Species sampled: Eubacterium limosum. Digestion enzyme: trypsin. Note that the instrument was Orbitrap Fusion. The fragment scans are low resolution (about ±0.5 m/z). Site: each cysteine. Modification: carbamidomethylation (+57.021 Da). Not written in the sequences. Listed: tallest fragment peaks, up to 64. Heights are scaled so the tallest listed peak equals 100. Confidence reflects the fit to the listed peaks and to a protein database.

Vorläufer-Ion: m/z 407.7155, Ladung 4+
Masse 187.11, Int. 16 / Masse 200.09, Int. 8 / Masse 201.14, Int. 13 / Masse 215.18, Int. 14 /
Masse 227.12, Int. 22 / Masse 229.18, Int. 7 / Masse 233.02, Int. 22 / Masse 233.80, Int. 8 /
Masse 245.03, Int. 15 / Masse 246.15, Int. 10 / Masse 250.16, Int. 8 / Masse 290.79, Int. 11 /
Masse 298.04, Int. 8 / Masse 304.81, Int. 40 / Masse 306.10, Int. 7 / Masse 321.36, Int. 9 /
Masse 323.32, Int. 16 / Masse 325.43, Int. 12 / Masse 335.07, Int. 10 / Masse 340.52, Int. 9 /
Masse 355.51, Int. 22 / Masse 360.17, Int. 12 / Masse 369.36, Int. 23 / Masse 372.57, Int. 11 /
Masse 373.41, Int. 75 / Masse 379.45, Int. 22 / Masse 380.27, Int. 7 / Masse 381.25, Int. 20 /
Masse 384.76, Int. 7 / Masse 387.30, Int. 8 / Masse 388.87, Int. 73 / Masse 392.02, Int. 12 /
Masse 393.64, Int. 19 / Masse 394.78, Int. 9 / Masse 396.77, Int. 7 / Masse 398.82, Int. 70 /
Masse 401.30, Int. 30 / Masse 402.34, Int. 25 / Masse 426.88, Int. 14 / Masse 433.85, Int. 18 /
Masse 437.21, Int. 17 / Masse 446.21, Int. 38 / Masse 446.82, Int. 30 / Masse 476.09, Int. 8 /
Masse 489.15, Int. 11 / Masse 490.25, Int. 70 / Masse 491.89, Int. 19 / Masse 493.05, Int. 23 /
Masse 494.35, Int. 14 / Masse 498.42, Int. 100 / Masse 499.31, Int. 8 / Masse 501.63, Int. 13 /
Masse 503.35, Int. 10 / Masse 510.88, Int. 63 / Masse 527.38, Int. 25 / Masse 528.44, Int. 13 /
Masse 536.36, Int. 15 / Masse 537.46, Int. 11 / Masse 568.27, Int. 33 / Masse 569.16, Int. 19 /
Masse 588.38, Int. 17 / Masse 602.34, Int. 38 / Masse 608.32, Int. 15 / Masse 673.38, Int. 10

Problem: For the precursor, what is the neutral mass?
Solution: 1626.833 Da [(m/z − 1.00728) × 4].

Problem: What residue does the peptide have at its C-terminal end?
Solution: The residue is lysine (K).

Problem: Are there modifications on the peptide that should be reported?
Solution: No, none to report.

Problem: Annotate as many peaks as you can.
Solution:
y5: 588.38
y7++: 388.87
y8++: 446.21
y9++: 510.88
y10++: 568.27
y12++: 673.38
b6: 608.32
b6++: 304.81
b7++: 369.36
b8++: 426.88

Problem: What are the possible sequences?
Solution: GPKPLDEDMGEAIKK (prob. 99%)

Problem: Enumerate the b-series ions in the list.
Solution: b6, b7 and b8.

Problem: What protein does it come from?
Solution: [Fe-Fe] hydrogenase large subunit C-terminal domain-containing protein (PTZ04_11265, A0ABT5UPX6), residues 358 to 372 (other genes whose proteins hold it: 2).